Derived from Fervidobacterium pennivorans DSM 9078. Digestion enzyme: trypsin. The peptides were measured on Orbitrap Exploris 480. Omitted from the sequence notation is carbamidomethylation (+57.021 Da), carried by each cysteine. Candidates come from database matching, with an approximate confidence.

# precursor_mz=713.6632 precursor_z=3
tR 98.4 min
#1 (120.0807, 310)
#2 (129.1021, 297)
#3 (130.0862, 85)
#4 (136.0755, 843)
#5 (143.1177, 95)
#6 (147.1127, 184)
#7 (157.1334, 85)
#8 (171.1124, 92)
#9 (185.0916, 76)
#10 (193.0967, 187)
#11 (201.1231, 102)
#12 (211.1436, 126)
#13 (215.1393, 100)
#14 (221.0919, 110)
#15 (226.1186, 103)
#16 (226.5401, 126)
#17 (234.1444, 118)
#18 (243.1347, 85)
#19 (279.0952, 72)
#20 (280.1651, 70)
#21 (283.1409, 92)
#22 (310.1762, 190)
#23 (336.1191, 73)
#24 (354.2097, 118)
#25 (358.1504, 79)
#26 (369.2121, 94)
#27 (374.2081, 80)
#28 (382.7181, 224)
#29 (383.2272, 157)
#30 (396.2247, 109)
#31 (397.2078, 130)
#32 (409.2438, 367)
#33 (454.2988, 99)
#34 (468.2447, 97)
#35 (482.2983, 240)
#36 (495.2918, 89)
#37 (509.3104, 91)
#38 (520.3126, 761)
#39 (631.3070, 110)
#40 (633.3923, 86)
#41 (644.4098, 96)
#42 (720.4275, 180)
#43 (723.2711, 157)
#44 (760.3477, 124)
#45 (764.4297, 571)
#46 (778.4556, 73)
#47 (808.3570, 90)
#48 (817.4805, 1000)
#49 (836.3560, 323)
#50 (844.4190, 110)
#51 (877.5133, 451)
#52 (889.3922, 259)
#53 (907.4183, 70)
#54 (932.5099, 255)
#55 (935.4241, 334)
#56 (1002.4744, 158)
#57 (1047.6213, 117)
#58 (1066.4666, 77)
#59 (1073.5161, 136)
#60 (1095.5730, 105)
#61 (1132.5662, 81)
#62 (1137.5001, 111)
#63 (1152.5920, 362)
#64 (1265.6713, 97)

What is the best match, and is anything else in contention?
GYHYSDIVMAIEEYAYSK (very strong, 99%)

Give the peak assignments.
- 136.0755: Imm-Y
- 935.4241: b8
- 836.3560: b7
- 129.1021: y1-H2O
- 889.3922: y7
- 193.0967: a2
- 147.1127: y1
- 1002.4744: y8
- 723.2711: b6
- 1073.5161: y9
- 397.2078: y3
- 760.3477: y6
- 234.1444: y2
- 1137.5001: b10
- 631.3070: y5
- 221.0919: b2
- 468.2447: y4
- 808.3570: a7
- 130.0862: y1-NH3
- 358.1504: b3
- 1066.4666: b9